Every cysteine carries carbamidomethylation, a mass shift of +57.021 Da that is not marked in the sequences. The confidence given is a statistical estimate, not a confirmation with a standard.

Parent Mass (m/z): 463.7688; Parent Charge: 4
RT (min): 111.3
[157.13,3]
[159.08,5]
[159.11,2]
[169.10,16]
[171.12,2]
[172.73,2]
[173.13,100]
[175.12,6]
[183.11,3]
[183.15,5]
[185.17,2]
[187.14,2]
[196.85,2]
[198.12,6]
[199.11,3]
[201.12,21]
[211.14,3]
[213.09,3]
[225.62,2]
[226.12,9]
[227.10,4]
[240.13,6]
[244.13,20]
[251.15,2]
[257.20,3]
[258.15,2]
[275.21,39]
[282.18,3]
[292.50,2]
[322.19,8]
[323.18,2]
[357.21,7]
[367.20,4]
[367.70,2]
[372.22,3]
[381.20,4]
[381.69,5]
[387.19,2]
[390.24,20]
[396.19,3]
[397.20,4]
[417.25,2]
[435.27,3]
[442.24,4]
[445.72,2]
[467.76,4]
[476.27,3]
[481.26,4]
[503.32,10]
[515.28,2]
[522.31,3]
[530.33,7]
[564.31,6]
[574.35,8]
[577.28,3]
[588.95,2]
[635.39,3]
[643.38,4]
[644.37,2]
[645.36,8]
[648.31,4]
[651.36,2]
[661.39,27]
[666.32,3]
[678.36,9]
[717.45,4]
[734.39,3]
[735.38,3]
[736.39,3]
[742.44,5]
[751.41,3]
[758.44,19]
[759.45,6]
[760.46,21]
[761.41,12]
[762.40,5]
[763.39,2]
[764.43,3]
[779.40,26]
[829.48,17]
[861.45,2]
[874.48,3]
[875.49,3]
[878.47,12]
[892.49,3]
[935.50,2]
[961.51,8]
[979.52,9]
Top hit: TVLAHLENTIVSALN(+0.98)KK, 98%
Mods: deamidation on N15
Molecular formula: C82H142N22O26
Theoretical neutral mass: 1851.0466 Da
Matched intensity: 58%
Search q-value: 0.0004
From protein: Histone-like DNA-binding protein (Rmet_4742, Q1LE22)
Position in protein: 155-171
Neutral mass: 1851.046 Da
Marked peaks: {"a2": 173.13, "y2": 275.21, "y6": 661.39, "b2": 201.12, "y7": 760.46, "y3": 390.24, "int N(+0.98)K": 244.13, "y14-NH3^2+": 761.41, "b8": 878.47, "y4": 503.32, "b9": 979.52, "y6-H2O^2+": 322.19, "y5": 574.35, "b9-H2O": 961.51, "int LN(+0.98)K": 357.21, "int VSA-H2O": 240.13, "int SA": 159.08, "y7-H2O": 742.44, "y6-H2O": 643.38, "b9-H2O^2+": 481.26, "y2-H2O": 257.20, "b7": 764.43, "int LAHL": 435.27, "b6": 635.39, "b2-H2O": 183.11, "y7-NH3^2+": 372.22, "int VSA": 258.15, "int SALN(+0.98)": 387.19, "int HL": 251.15, "b8-NH3": 861.45}

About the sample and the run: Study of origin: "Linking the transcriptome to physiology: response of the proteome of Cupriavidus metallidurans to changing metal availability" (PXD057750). Taxonomy: Cupriavidus metallidurans CH34. Sample details: medium: Tris-buffered mineral salt medium with sodium gluconate. The enzyme used for digestion was trypsin. Setup: Orbitrap Exploris 480, HCD.